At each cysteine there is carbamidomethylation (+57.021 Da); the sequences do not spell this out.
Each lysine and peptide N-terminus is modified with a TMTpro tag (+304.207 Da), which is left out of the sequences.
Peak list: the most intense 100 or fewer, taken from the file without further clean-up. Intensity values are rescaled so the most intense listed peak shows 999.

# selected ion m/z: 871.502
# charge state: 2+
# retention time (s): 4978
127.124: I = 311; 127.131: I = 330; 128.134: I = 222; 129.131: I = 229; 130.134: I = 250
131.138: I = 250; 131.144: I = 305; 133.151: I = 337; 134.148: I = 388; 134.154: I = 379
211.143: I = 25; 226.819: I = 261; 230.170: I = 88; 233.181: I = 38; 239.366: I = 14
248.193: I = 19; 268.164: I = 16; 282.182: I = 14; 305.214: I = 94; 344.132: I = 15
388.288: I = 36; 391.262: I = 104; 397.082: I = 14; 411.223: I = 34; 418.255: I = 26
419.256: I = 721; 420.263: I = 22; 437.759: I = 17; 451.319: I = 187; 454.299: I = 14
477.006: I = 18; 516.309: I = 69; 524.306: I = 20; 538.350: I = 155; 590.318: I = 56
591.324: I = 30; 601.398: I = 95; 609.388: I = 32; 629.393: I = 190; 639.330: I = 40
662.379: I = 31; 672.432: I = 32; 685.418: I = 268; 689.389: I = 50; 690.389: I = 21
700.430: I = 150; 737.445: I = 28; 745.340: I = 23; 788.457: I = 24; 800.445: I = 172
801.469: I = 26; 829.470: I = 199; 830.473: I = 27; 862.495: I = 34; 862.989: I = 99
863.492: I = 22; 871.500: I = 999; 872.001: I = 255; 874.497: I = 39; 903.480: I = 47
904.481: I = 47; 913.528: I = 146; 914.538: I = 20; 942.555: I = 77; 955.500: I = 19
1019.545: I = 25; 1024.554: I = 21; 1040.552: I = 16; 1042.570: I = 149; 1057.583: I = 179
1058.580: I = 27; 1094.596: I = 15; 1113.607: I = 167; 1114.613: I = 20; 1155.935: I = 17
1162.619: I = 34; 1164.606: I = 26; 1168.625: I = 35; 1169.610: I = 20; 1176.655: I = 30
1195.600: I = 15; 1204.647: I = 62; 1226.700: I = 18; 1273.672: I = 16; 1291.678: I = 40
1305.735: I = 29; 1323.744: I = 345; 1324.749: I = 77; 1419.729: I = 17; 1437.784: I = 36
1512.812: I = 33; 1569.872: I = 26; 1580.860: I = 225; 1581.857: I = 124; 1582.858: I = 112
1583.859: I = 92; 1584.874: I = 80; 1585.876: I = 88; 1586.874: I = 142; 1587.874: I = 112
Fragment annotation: reporter ion = 127.124 | reporter ion = 127.131 | reporter ion = 128.134 | reporter ion = 129.131 | reporter ion = 130.134 | reporter ion = 131.138 | reporter ion = 131.144 | reporter ion = 133.151 | reporter ion = 134.148 | reporter ion = 134.154 | int(PL) = 211.143 | int(PLA) = 282.182 | tag ion = 305.214 | a1 = 391.262 | int(PLAE) = 411.223 | b1 = 419.256 | b1 isotope = 420.263 | y1 = 451.319 | b2 = 516.309 | int(PLAEL) = 524.306 | y2 = 538.350 | a3 = 601.398 | b3 = 629.393 | int(PLAELD) = 639.330 | y9²⁺ = 662.379 | a4 = 672.432 | y3 = 685.418 | b4 = 700.430 | y4 = 800.445 | b5 = 829.470 | b5 isotope = 830.473 | precursor-H2O²⁺ = 862.495 | precursor-NH3²⁺ = 862.989 | precursor-NH3²⁺ isotope = 863.492 | precursor²⁺ = 871.500 | precursor²⁺ isotope = 872.001 | y5 = 913.528 | y5 isotope = 914.538 | b6 = 942.555 | y6-H2O = 1024.554 | b7-NH3 = 1040.552 | y6 = 1042.570 | b7 = 1057.583 | b7 isotope = 1058.580 | y7 = 1113.607 | y7 isotope = 1114.613 | a8 = 1176.655 | b8 = 1204.647 | y8 = 1226.700 | b9-H2O = 1273.672 | b9 = 1291.678 | y9-H2O = 1305.735 | y9 = 1323.744 | y9 isotope = 1324.749
Match: NPLAELDFSK (99%)
Chemical formula: C67[13C]14H130N14[15N]4O23; Calculated mass: 1740.9907 Da; Explained intensity: 79%; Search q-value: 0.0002; Measured neutral mass: 1740.989 Da
Apparently also in the isolation window: NGNVVDYQTGPIIWGEPGTNGQHAFYQLIHQGTK/5 at m/z 870.45, with b3 = 590.318 | y3 = 609.388 | b4 = 689.389 | y4 = 737.445 | b5 = 788.457 | b6 = 903.480

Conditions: Sample source (organism): Bdellovibrio bacteriovorus HD100. Recorded for this sample: strain: HD100 and K-12 MG1655; material: cell pellet; genotype: wild type; medium: Ca/HEPES buffer. The enzyme used for digestion was trypsin. Analysis was carried out on Orbitrap Fusion Lumos.